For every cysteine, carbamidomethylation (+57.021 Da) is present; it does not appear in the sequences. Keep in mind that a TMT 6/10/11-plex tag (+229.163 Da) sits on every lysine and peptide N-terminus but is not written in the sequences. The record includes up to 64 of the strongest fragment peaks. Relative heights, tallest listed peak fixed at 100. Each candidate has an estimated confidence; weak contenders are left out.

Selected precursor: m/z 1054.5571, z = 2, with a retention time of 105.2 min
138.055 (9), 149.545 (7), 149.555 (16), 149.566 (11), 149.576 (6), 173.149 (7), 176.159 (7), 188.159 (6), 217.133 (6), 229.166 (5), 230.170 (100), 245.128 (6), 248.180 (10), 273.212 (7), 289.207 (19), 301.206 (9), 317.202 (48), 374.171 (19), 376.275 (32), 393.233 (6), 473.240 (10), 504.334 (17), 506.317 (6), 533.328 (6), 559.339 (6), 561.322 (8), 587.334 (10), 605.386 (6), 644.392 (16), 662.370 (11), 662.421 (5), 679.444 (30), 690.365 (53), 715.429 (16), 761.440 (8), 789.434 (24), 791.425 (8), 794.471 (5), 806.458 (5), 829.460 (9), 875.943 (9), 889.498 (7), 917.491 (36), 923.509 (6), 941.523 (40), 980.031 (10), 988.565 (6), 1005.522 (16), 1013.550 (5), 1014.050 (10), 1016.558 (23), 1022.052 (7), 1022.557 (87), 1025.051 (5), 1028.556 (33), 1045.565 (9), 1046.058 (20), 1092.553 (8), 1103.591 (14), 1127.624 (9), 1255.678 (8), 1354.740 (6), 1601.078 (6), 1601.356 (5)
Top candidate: SPFEVQVSPEAGM(ox)QK
Confidence in the match: confident
Molecular formula: C87[13C]8H152N20[15N]2O29S; Share of listed intensity explained: 69%; Backbone bonds with an ion: 9 of 14; Neutral mass: 2107.100 Da; Order taken from the database: P2-F3, P9-M13
Peak identities:
* 230.170 = tag ion
* 289.207 = a1
* 317.202 = b1
* 374.171 = int(PFE)
* 376.275 = y1
* 473.240 = int(PFEV)
* 504.334 = y2
* 533.328 = a3
* 561.322 = b3
* 644.392 = y4-CH4SO
* 662.370 = a4
* 690.365 = b4
* 715.429 = y5-CH4SO
* 761.440 = a5
* 789.434 = b5
* 889.498 = a6
* 917.491 = b6
* 941.523 = y7-CH4SO
* 988.565 = a7
* 1005.522 = y7
* 1016.558 = b7
* 1022.557 = parent-CH4SO 2+
* 1028.556 = y8-CH4SO
* 1092.553 = y8
* 1103.591 = b8
* 1127.624 = y9-CH4SO
* 1255.678 = y10-CH4SO

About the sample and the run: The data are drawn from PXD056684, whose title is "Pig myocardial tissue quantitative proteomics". Organism of origin: Sus scrofa domesticus. Experimental condition: strain: Large White; material: myocardial tissue. The digestion used trypsin. Acquisition: HCD on Orbitrap Fusion.